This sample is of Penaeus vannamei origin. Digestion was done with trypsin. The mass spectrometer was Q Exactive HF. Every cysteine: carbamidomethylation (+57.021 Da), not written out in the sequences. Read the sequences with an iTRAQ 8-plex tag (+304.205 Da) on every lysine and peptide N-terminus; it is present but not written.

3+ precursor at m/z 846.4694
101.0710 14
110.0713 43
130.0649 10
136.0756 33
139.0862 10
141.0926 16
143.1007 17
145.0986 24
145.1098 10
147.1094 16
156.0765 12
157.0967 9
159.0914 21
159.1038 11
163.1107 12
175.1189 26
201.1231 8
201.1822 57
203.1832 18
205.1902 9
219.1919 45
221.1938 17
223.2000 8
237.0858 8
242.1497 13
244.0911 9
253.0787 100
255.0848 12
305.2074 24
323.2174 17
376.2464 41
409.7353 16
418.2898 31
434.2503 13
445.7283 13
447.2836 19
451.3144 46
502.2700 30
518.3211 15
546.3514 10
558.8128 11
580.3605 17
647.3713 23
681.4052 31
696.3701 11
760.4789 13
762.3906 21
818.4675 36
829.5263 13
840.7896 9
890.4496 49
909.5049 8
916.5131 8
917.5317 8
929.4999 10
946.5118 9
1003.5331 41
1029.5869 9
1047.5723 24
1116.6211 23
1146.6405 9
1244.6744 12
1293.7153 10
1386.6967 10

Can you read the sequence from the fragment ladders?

Neutral mass 2536.386 Da (precursor m/z 846.4694, 3+).

y series, read from the C-terminus, starting from water plus a proton (19.018):
y1 451.3144: +432.2966 = K(+304.21)
y2 580.3605: +129.0461 = E
y3 681.4052: +101.0447 = T
y4 818.4675: +137.0623 = H
y5 946.5118: +128.0443 = Q
y6 1047.5723: +101.0605 = T
y7 1146.6405: +99.0682 = V
y8 1293.7153: +147.0748 = F
End of the y ladder to MH+: 1243.68 = an unassigned stretch

b ions read from the N-terminal end; the starting point is a proton (1.007):
b1 376.2464: +375.2391 = A with the terminal +304.21
b2 447.2836: +71.0372 = A
b3 518.3211: +71.0375 = A
b4 647.3713: +129.0502 = E
b5 762.3906: +115.0193 = D
b6 890.4496: +128.0590 = Q
b7 1003.5331: +113.0835 = L/I
b8 1116.6211: +113.0880 = L/I
b9 1244.6744: +128.0533 = Q

The peptide matched here is AAAEDQLLQFVTQHTEK; its mass is calculated as 2536.375 Da. The mass differences alone cannot distinguish L from I.

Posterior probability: 0.99
Assignments: 890.4496 [b6] | 451.3144 [y1] | 110.0713 [imm H] | 1003.5331 [b7] | 376.2464 [b1] | 818.4675 [y4] | 681.4052 [y3] | 1047.5723 [y6] | 647.3713 [b4] | 1116.6211 [b8] | 762.3906 [b5] | 447.2836 [b2] | 580.3605 [y2] | 409.7353 [y4^2] | 518.3211 [b3] | 101.0710 [imm Q] | 1244.6744 [b9] | 1293.7153 [y8] | 929.4999 [y5-NH3] | 1146.6405 [y7] | 840.7896 [p-NH3^3] | 946.5118 [y5]